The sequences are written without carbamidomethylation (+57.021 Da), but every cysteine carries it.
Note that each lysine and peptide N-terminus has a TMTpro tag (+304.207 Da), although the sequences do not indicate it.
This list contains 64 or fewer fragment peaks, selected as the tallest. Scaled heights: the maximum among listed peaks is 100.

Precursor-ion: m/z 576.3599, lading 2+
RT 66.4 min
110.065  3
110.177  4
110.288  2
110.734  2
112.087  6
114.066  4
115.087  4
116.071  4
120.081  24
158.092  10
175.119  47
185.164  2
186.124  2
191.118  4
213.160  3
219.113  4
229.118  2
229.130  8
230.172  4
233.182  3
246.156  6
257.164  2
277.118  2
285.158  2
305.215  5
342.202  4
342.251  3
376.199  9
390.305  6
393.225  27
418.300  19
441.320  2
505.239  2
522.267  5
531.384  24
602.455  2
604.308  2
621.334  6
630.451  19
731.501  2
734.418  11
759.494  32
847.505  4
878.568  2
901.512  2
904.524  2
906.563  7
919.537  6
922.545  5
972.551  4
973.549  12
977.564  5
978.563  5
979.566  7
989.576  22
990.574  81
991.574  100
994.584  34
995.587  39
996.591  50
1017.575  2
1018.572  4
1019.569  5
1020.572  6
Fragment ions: 175.12 y1, 759.49 b4, 393.23 y3, 120.08 immonium F, 531.38 b2, 418.30 b1, 630.45 b3, 734.42 y6, 158.09 y1-NH3, 376.20 y3-NH3, 229.13 y2-NH3, 906.56 b5, 112.09 immonium R-NH3, 621.33 y5, 390.31 a1, 246.16 y2, 522.27 y4, 305.22 tag ion, 342.20 internal LVE, 505.24 y4-NH3, 604.31 y5-NH3, 878.57 a5, 731.50 a4, 602.46 a3
Peptide matches: {"LLVEFAR": "99%"}
Formula: C48[13C]7H91N11[15N]2O13
Source protein: ATP-dependent RNA helicase DDX54 (DDX54, Q8TDD1)
Protein positions: 284-290
Taxon: Homo sapiens

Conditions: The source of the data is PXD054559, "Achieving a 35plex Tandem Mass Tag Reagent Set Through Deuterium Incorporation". Material from Homo sapiens was analysed. Recorded for this sample: material: cells. Proteins were cut into peptides with trypsin. The fragmentation method was HCD.